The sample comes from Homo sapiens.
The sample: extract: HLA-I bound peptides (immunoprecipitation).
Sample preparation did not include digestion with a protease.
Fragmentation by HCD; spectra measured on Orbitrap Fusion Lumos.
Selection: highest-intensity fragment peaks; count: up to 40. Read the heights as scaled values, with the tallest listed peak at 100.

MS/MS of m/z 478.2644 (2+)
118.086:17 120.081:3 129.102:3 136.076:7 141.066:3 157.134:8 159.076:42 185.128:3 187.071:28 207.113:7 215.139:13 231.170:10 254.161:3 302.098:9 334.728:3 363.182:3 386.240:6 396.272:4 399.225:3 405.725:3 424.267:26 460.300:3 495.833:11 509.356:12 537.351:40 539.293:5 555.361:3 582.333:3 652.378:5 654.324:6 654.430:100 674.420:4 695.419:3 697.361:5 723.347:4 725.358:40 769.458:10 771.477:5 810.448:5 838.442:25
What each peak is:
ion	m/z
y1	118.086
internal AL-CO	157.134
a2	159.076
internal AL	185.128
b2	187.071
y2	231.170
internal PR	254.161
b3	302.098
b7++	363.182
internal PRVA	424.267
internal PRVAL	537.351
b6	654.324
y6	654.430
a7	697.361
b7	725.358
y7	769.458
a8	810.448
b8	838.442
Proposed peptide: DADPRVALV (0.99)
Molecular formula: C41H70N12O14
Theoretical neutral mass: 954.5134 Da
Precursor mass error: +0.8 ppm
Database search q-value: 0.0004
From protein: Zinc finger CCCH-type antiviral protein 1 (ZC3HAV1, Q7Z2W4)
Residues: 481-489
Observed mass: 954.514 Da
Stretches of unproven order: D1-A2, P4-V6